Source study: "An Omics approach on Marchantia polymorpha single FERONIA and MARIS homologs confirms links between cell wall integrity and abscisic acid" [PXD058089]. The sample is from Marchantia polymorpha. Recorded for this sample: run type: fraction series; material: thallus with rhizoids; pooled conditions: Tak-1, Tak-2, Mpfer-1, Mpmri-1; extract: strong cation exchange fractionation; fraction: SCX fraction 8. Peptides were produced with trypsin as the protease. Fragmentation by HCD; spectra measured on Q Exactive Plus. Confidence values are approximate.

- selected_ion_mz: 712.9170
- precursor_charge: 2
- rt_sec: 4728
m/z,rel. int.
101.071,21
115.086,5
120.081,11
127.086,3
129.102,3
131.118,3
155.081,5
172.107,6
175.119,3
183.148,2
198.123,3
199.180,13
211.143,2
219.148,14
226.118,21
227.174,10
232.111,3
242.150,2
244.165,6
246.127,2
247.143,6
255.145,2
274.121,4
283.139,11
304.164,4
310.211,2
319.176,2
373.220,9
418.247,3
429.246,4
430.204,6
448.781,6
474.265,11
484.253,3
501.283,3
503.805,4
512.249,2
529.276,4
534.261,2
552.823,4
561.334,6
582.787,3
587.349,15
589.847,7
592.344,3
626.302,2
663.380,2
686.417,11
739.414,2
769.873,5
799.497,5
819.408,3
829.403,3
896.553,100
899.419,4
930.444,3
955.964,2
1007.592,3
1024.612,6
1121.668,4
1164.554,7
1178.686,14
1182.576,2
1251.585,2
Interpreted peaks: 175.12 y1 | 373.22 y3 | 474.27 y4 | 587.35 y5 | 686.42 y6 | 799.50 y7 | 896.55 y8 | 448.78 y8^2+ | 1024.61 y9 | 1121.67 y10 | 561.33 y10^2+ | 1178.69 y11 | 589.85 y11^2+ | 663.38 y12^2+ | 247.14 b2 | 304.16 b3 | 529.28 b5 | 739.41 b7 | 1007.59 y9-17 | 503.81 y9-18^2+ | 552.82 y10-17^2+ | 512.25 b5-17 | 219.15 a2 | 501.28 a5 | 127.09 int(GP-28) | 155.08 int(GP) | 183.15 int(PL-28) | 198.12 int(PQ-28) | 211.14 int(PL) | 226.12 int(PQ) | 283.14 int(GPQ) | 310.21 int(PLV) | 430.20 int(FGPQ) | 101.07 immonium Q | 120.08 immonium F
Likeliest peptide: VFGPQPLVITPTR (very strong, 99%)
Modifications: none
Formula: C67H109N17O17
Precursor mass error: +0.5 ppm
Bond coverage: 11 of 12
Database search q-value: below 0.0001
Observed mass: 1423.819 Da
Residues whose order the peaks leave open: P11-T12